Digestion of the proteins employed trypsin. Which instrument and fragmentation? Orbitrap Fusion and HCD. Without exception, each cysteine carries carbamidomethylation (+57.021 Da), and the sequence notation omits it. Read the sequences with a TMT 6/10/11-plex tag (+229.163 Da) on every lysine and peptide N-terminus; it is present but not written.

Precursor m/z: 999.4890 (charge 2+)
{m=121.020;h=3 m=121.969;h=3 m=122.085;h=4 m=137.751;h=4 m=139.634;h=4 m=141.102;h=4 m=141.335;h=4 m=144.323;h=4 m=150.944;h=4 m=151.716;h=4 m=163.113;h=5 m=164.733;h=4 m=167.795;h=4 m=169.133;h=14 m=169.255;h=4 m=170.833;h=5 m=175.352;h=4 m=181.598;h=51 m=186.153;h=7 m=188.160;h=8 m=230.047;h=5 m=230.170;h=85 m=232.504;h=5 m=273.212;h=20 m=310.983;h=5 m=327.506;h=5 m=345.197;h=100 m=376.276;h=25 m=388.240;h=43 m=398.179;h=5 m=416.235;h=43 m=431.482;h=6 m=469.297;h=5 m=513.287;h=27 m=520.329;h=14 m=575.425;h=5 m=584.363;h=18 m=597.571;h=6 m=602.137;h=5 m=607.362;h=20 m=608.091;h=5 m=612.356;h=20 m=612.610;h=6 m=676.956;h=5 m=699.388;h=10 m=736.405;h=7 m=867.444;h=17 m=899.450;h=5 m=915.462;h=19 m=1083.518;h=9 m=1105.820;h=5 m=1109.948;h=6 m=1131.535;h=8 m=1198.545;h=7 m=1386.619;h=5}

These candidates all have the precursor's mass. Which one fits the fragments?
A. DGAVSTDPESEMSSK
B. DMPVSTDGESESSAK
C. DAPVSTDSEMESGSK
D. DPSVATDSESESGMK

C.

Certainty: 99%
Peaks accounted for:
- 376.28: y1
- 520.33: y3
- 607.36: y4
- 736.41: y5
- 867.44: y6
- 1083.52: y8
- 1198.55: y9
- 1386.62: y11
- 345.20: b1
- 416.24: b2
- 513.29: b3
- 612.36: b4
- 699.39: b5
- 915.46: b7
- 1131.54: b9
- 388.24: a2
- 584.36: a4
- 230.17: intact tag